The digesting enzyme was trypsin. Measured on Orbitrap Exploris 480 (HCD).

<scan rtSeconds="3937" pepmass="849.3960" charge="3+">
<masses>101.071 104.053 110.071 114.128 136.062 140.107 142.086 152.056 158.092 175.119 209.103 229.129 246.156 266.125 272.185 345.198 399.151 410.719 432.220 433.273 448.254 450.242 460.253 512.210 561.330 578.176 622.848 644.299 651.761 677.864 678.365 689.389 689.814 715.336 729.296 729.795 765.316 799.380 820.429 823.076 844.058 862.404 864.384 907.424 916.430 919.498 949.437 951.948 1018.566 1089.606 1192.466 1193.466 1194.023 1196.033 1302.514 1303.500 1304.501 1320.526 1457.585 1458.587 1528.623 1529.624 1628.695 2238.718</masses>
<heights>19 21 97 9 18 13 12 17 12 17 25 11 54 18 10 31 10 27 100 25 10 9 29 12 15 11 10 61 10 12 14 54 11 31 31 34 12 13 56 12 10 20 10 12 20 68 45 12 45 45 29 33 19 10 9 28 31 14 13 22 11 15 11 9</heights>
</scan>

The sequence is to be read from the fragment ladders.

At charge 3+, a precursor m/z of 849.3960 gives a neutral mass of 2545.166 Da.

y series | from C-terminus | start H2O + H+ (19.018):
y1 175.119: +156.101 = R
y2 246.156: +71.037 = A
y? 432.220: +186.064 = possibly W, or A + D, or E + G
y? 644.299: +212.079 = possibly D + P
y? 715.336: +71.037 = A
y? 862.404: +147.068 = F
y? 949.437: +87.033 = S
y? 1192.466: +243.029 = Y(+79.97)
y? 1320.526: +128.060 = Q
y? 1457.585: +137.059 = H
y? 1528.623: +71.038 = A
Step from the last y ion to MH+: 1017.55 = a gap, left open

b ions, from the N-terminus, starting at a proton (1.007):
b1 433.273: +432.266 = Q with the terminal +304.21
b2 561.330: +128.057 = Q
b3 689.389: +128.059 = Q
b4 820.429: +131.040 = M
b5 919.498: +99.069 = V
b6 1018.566: +99.068 = V
b7 1089.606: +71.040 = A

That gives [+304.2071]-QQQMVVAHQY[+79.9663]SFA<212.079><186.064>AR; these steps do not settle the rest.

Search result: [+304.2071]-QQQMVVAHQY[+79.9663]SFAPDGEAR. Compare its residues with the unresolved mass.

Gap 212.079 -> PD (212.080)
Gap 186.064 -> GE (186.064)
Calculated mass 2545.175 Da; observed 2545.166 Da.

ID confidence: near certain
Annotated peaks:
- y1, 175.119
- y2, 246.156
- y4, 432.220
- y6, 644.299
- y7, 715.336
- y8, 862.404
- y9, 949.437
- y10, 1192.466
- y11, 1320.526
- y12, 1457.585
- y12^2+, 729.296
- y13, 1528.623
- b1, 433.273
- b2, 561.330
- b3, 689.389
- b4, 820.429
- b5, 919.498
- b6, 1018.566
- b7, 1089.606
- b9^2+, 677.864
- b10^2+, 799.380
- b12^2+, 916.430
- b13^2+, 951.948
- y1-NH3, 158.092
- y2-NH3, 229.129
- y11-H2O, 1302.514
- y11-NH3, 1303.500
- y11-H2O^2+, 651.761
- b12-H2O^2+, 907.424
- int AH, 209.103
- int HQ, 266.125
- int PDGE, 399.151
- imm. Q, 101.071
- imm. M, 104.053
- imm. H, 110.071
- b9^2+ isotope, 678.365
- y12^2+ isotope, 729.795
- y10 isotope, 1193.466
- y11-NH3 isotope, 1304.501
- y12 isotope, 1458.587
- y13 isotope, 1529.624